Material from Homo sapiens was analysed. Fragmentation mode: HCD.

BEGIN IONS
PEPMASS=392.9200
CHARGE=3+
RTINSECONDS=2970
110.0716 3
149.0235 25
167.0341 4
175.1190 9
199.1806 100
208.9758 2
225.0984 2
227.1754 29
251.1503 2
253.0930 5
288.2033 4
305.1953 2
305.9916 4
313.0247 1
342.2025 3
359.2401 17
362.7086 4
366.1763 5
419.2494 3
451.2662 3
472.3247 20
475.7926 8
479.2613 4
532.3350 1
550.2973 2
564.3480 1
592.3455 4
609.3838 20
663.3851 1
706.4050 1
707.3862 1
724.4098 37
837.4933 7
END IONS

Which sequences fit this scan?
LLLIDHLALR (prob. 99%)

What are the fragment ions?
110.0716	imm H
175.1190	y1
199.1806	a2
225.0984	int DH-28
227.1754	b2
251.1503	int HL
253.0930	int DH
288.2033	y2
305.1953	y5^2
342.2025	int LID
359.2401	y3
362.7086	y6^2
366.1763	int IDH
419.2494	y7^2
472.3247	y4
475.7926	y8^2
479.2613	int LIDH
532.3350	y9^2
609.3838	y5
706.4050	y6-18
707.3862	y6-17
724.4098	y6
837.4933	y7

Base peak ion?
For m/z 199.1806, the assignment is a2: the first 2 residues (LL), charge 1+, minus CO.

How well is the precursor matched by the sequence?
Theoretical m/z 392.9203; mass error -0.7 ppm.

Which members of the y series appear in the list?
y1, y2, y3, y4, y5, y6, y7, y8 and y9.

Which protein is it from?
Ribosome quality control complex subunit TCF25 (TCF25, Q9BQ70), residues 383 to 392.